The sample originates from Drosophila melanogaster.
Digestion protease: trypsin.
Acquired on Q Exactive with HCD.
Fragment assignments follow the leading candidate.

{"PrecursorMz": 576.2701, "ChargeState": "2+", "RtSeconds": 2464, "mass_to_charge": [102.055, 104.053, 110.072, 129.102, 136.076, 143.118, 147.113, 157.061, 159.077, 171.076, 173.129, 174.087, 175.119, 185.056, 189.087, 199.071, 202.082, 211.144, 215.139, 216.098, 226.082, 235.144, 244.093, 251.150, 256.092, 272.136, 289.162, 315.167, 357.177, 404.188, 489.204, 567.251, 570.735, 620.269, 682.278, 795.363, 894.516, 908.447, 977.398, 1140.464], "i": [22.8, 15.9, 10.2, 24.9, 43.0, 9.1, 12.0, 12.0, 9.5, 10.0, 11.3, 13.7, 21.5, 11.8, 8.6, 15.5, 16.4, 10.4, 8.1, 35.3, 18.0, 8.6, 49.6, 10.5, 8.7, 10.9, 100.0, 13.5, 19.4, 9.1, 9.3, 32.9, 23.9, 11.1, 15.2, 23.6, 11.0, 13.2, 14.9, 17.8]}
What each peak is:
Imm-E 102.06
Imm-Y 136.08
y1 175.12
a2 216.10
b2-H2O 226.08
b2 244.09
y2-NH3 272.14
y2 289.16
b3 357.18
y3 404.19
y4 567.25
y5 682.28
y6 795.36
y7 908.45
Top hit: NEILDYN[Deamidated]NR (0.99)
Elemental formula: C48H74N14O19
Calculated mass: 1150.5255 Da
Mass error: +0.2 ppm
Explained intensity: 56%
Backbone bonds with an ion: 7 of 8
Stretches of unproven order: N1-E2